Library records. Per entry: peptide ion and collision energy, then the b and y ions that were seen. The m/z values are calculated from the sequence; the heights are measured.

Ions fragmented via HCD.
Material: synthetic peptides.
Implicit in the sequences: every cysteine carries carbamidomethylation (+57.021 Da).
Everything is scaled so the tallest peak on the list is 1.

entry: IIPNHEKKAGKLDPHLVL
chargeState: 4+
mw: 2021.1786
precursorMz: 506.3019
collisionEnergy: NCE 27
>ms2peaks
132.102 (0.11) [y1]
227.175 (0.23) [b2]
231.170 (0.08) [y2]
344.254 (0.01) [y3]
482.281 (0.01) [b13 3+]
528.979 (0.01) [y14 3+]
560.318 (0.05) [b15 3+]
566.993 (0.03) [y15 3+]
578.366 (0.22) [y5]
598.012 (0.03) [b16 3+]
599.344 (1.00) [y16 3+]
637.039 (0.06) [y17 3+]
693.393 (0.02) [y6]
722.917 (0.01) [b13 2+]
792.965 (0.03) [y14 2+]
849.986 (0.01) [y15 2+]
END

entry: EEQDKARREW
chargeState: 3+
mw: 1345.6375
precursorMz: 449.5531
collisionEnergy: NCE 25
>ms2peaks
205.097 (0.01) [y1]
259.092 (0.07) [b2]
359.193 (0.09) [y5 2+]
423.241 (0.49) [y6 2+]
480.754 (0.35) [y7 2+]
490.241 (0.01) [y3]
502.178 (0.01) [b4]
507.260 (0.02) [b8 2+]
544.783 (1.00) [y8 2+]
571.781 (0.49) [b9 2+]
609.305 (0.25) [y9 2+]
END

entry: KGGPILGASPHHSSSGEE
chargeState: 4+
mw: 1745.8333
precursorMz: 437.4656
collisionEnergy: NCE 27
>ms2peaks
148.060 (0.58) [y1]
186.124 (0.01) [b2]
243.145 (0.07) [b3]
277.103 (0.01) [y2]
283.687 (0.02) [b6 2+]
312.197 (0.03) [b7 2+]
334.124 (0.01) [y3]
340.198 (0.26) [b4]
347.716 (0.02) [b8 2+]
391.232 (0.01) [b9 2+]
421.157 (0.02) [y4]
432.193 (0.02) [y13 3+]
435.173 (0.01) [y8 2+]
442.902 (0.01) [b14 3+]
453.282 (1.00) [b5]
471.913 (0.01) [b15 3+]
483.699 (0.06) [y9 2+]
490.920 (0.05) [b16 3+]
508.288 (0.01) [b11 2+]
527.215 (0.06) [y10 2+]
533.934 (0.16) [b17 3+]
562.734 (0.02) [y11 2+]
566.366 (0.07) [b6]
576.817 (0.04) [b12 2+]
591.245 (0.39) [y12 2+]
620.333 (0.04) [b13 2+]
623.388 (0.06) [b7]
647.787 (0.17) [y13 2+]
663.849 (0.03) [b14 2+]
694.425 (0.05) [b8]
707.365 (0.02) [b15 2+]
732.279 (0.01) [y7]
735.876 (0.20) [b16 2+]
781.457 (0.02) [b9]
869.338 (0.01) [y8]
966.391 (0.03) [y9]
1015.568 (0.01) [b11]
1053.423 (0.01) [y10]
END

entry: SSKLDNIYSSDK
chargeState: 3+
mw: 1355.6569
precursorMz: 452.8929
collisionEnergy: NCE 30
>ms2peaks
147.113 (0.20) [y1]
175.071 (0.06) [b2]
218.606 (0.01) [y4 2+]
262.140 (0.20) [y2]
266.142 (0.01) [b5 2+]
300.137 (0.08) [y5 2+]
303.166 (0.04) [b3]
323.164 (0.04) [b6 2+]
349.172 (0.28) [y3]
379.706 (0.01) [b7 2+]
416.250 (0.06) [b4]
436.204 (0.93) [y4]
531.277 (0.13) [b5]
591.804 (0.04) [y10 2+]
599.267 (1.00) [y5]
635.320 (0.02) [y11 2+]
645.320 (0.62) [b6]
712.351 (0.04) [y6]
758.404 (0.13) [b7]
826.394 (0.01) [y7]
941.421 (0.01) [y8]
1054.505 (0.01) [y9]
END

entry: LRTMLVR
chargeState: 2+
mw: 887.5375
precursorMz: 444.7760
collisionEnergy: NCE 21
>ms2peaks
175.119 (0.92) [y1]
270.192 (0.17) [b2]
388.234 (0.08) [y6 2+]
518.312 (0.09) [y4]
615.365 (0.25) [b5]
619.360 (0.56) [y5]
714.433 (1.00) [b6]
END

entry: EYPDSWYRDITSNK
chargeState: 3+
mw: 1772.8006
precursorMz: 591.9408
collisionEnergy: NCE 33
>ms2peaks
147.113 (0.15) [y1]
261.156 (0.11) [y2]
293.113 (0.07) [b2]
348.188 (0.12) [y3]
417.227 (0.03) [y7 2+]
449.235 (0.12) [y4]
498.759 (0.10) [y8 2+]
562.320 (0.06) [y5]
591.799 (0.14) [y9 2+]
635.315 (0.60) [y10 2+]
677.346 (0.04) [y6]
692.828 (0.58) [y11 2+]
741.355 (1.00) [y12 2+]
822.886 (0.02) [y13 2+]
833.448 (0.02) [y7]
996.511 (0.04) [y8]
1182.590 (0.01) [y9]
1269.622 (0.02) [y10]
END

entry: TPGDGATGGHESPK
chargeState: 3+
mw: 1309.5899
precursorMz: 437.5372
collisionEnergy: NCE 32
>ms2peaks
147.113 (0.25) [y1]
199.108 (0.27) [b2]
244.166 (0.35) [y2]
406.698 (0.27) [y8 2+]
442.217 (0.22) [y9 2+]
460.240 (0.18) [y4]
470.728 (0.34) [y10 2+]
528.241 (0.37) [y11 2+]
556.752 (1.00) [y12 2+]
597.299 (0.19) [y5]
605.278 (0.31) [y13 2+]
711.342 (0.58) [y7]
812.390 (0.29) [y8]
END

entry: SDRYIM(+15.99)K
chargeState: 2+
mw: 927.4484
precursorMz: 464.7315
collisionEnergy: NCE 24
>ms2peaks
147.113 (0.57) [y1]
203.066 (0.04) [b2]
294.148 (0.39) [y2]
318.161 (0.08) [b5 2+]
359.167 (0.12) [b3]
363.702 (0.62) [y5 2+]
391.679 (0.15) [b6 2+]
522.231 (0.11) [b4]
570.296 (0.08) [y4]
635.315 (0.82) [b5]
782.350 (1.00) [b6]
END

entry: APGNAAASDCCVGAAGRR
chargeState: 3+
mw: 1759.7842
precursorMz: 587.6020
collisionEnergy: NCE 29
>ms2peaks
169.097 (0.21) [b2]
175.119 (0.14) [y1]
226.119 (0.18) [b3]
340.162 (0.26) [b4]
411.199 (0.13) [b5]
503.737 (0.37) [y9 2+]
604.767 (0.15) [y11 2+]
640.285 (0.48) [y12 2+]
675.804 (1.00) [y13 2+]
711.322 (0.52) [y14 2+]
768.344 (0.44) [y15 2+]
796.854 (0.91) [y16 2+]
END

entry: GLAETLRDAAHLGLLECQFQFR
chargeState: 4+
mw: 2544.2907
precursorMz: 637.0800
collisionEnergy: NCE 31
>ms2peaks
171.113 (0.37) [b2]
175.119 (0.24) [y1]
242.150 (0.15) [b3]
322.187 (0.26) [y2]
443.205 (0.07) [y6 2+]
450.246 (0.57) [y3]
554.305 (0.14) [b16 3+]
568.296 (0.54) [b11 2+]
597.314 (1.00) [y4]
624.838 (0.44) [b12 2+]
653.349 (0.92) [b13 2+]
709.891 (0.65) [b14 2+]
725.373 (0.38) [y5]
766.433 (0.44) [b15 2+]
830.954 (0.60) [b16 2+]
856.452 (0.08) [b8]
885.404 (0.26) [y6]
910.970 (0.09) [b17 2+]
998.527 (0.16) [b10]
1014.446 (0.09) [y7]
END